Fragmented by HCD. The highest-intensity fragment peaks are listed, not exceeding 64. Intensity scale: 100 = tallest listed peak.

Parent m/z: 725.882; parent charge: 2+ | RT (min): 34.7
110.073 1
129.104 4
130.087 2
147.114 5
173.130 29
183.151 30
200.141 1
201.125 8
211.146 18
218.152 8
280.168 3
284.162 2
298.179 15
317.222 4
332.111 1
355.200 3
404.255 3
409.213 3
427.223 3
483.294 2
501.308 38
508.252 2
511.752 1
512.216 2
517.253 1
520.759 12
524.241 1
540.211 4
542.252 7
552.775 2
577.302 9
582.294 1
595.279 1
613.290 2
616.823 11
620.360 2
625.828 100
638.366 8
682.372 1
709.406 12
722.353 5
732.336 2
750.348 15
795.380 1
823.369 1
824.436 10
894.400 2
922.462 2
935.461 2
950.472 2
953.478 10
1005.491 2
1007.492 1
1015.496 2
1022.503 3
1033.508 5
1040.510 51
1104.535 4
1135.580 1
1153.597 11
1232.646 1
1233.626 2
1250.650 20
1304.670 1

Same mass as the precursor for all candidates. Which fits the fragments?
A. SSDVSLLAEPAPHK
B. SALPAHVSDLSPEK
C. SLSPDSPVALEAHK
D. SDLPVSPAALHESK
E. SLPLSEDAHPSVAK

SLPLSEDAHPSVAK (E). Count the b and y ions that match: 3 for A, 4 for B, 6 for C, 3 for D and 21 for E.

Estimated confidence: 99%
Fragment assignments:
110.073 H immonium
129.104 y1-H2O
130.087 y1-NH3
147.114 y1
173.130 a2
183.151 internal LP-CO
200.141 y2-H2O
201.125 b2
211.146 internal LP
218.152 y2
280.168 b3-H2O
284.162 internal PSV
298.179 b3
317.222 y3
332.111 internal SED
355.200 internal PSVA
404.255 y4
427.223 internal PLSE
483.294 y5-H2O
501.308 y5
511.752 y10-H2O++
520.759 y10++
542.252 internal PLSED
577.302 y11++
613.290 internal PLSEDA
616.823 y12-H2O++
620.360 y6-H2O
625.828 y12++
638.366 y6
682.372 y13++
709.406 y7
824.436 y8
935.461 y9-H2O
950.472 b9
953.478 y9
1022.503 y10-H2O
1040.510 y10
1135.580 y11-H2O
1153.597 y11
1232.646 y12-H2O
1233.626 b12
1250.650 y12
1304.670 b13